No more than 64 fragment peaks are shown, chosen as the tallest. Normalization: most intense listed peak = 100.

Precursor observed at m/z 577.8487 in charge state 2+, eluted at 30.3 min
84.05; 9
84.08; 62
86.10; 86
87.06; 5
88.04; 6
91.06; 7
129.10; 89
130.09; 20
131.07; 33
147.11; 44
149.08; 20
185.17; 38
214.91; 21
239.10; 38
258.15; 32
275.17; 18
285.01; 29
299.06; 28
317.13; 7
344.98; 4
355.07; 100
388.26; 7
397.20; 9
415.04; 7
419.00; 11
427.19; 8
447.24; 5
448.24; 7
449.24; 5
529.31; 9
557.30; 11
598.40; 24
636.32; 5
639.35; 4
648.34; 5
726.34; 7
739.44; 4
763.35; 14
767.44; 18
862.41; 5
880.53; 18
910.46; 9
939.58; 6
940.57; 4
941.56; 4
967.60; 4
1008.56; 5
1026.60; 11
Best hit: KSNNLPLIQK - near certain, 99%
PTMs: none
Formula: C51H91N15O15
Precursor mass error: +0.8 ppm
Explained intensity: 51%
Protein match: Clathrin heavy chain (PF3D7_1219100, Q8I5L6)
Location: 1762-1771
Neutral mass: 1153.683 Da
Ions assigned: y1 147.11, y2 275.17, y3 388.26, y5 598.40, y9 1026.60, b5 557.30, b7 767.44, b8 880.53, y1-18 129.10, y1-17 130.09, y2-17 258.15, b4-17 427.19, a5 529.31, imm. Q-17 84.05, imm. K-17 84.08, imm. L/I 86.10, imm. N 87.06
Likely interfering peptide: NMALYNNSTK, charge 2, m/z 578.28; its peaks: b3 317.13, y4 449.24, y6 726.34, y8 910.46

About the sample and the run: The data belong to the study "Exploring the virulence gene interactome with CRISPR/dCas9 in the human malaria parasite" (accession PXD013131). The sample was prepared from Plasmodium falciparum 3D7. Sample conditions: strain: 3D7. The proteins underwent trypsin digestion. These are HCD spectra acquired on Q Exactive HF-X.